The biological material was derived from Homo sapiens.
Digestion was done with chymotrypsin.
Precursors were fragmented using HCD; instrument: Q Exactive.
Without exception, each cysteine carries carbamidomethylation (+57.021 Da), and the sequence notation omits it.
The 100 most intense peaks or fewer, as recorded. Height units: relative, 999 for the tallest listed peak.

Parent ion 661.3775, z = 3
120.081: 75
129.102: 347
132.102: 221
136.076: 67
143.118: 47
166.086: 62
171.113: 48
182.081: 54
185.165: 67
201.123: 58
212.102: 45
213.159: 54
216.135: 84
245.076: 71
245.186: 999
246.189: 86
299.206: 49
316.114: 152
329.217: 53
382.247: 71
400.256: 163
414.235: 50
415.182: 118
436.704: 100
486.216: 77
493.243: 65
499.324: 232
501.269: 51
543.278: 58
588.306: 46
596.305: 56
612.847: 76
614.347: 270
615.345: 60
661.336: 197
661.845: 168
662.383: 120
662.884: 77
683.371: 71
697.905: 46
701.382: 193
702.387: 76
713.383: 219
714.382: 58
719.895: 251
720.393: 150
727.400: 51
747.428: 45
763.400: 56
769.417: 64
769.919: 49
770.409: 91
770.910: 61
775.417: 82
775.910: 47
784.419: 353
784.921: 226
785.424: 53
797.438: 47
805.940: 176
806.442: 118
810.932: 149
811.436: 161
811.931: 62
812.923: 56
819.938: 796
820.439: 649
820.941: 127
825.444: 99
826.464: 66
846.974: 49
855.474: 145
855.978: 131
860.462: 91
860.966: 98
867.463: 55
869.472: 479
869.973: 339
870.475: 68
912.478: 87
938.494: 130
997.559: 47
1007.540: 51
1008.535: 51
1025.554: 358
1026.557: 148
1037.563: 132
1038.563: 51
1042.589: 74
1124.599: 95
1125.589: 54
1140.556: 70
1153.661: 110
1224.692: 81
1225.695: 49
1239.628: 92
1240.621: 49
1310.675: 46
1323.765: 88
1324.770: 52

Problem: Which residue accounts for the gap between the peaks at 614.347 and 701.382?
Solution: The spacing comes out at 87.035. That corresponds to serine (S), residue mass 87.032.

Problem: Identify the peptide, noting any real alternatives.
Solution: LSKAVDSPNIKAVDEAVIL (confidence 99%)

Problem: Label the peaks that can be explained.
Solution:
m/z 132.102: y1+
m/z 143.118: internal AV-CO
m/z 171.113: internal AV
m/z 185.165: internal VI-CO
m/z 201.123: b2+
m/z 212.102: internal PN
m/z 213.159: internal VI
m/z 216.135: internal SK
m/z 245.076: internal DE
m/z 245.186: y2+
m/z 246.189: y2+ M+1
m/z 299.206: internal KAV
m/z 316.114: internal DEA
m/z 329.217: b3+
m/z 382.247: b4-H2O+
m/z 400.256: b4+
m/z 414.235: internal KAVD
m/z 415.182: internal AVDE
m/z 499.324: b5+
m/z 612.847: b12++
m/z 614.347: b6+
m/z 615.345: b6+ M+1
m/z 683.371: b7-H2O+
m/z 701.382: b7+
m/z 702.387: b7+ M+1
m/z 719.895: b14++
m/z 720.393: b14++ M+1
m/z 775.417: b15-H2O++
m/z 784.419: b15++
m/z 784.921: b15++ M+1
m/z 785.424: b15++ M+2
m/z 810.932: b16-H2O++
m/z 811.436: b16-H2O++ M+1
m/z 811.931: b16-H2O++ M+2
m/z 819.938: b16++
m/z 820.439: b16++ M+1
m/z 820.941: b16++ M+2
m/z 860.462: b17-H2O++
m/z 860.966: b17-H2O++ M+1
m/z 869.472: b17++
m/z 869.973: b17++ M+1
m/z 870.475: b17++ M+2
m/z 912.478: b9+
m/z 1008.535: b10-NH3+
m/z 1025.554: b10+
m/z 1026.557: b10+ M+1
m/z 1153.661: b11+
m/z 1224.692: b12+
m/z 1225.695: b12+ M+1
m/z 1323.765: b13+
m/z 1324.770: b13+ M+1

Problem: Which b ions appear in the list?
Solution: b2, b3, b4, b5, b6, b7, b9, b10, b11, b12, b13, b14, b15, b16 and b17.

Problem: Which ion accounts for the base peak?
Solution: Assignment for m/z 245.186: y2+, i.e. the last 2 residues (IL), charge 1+.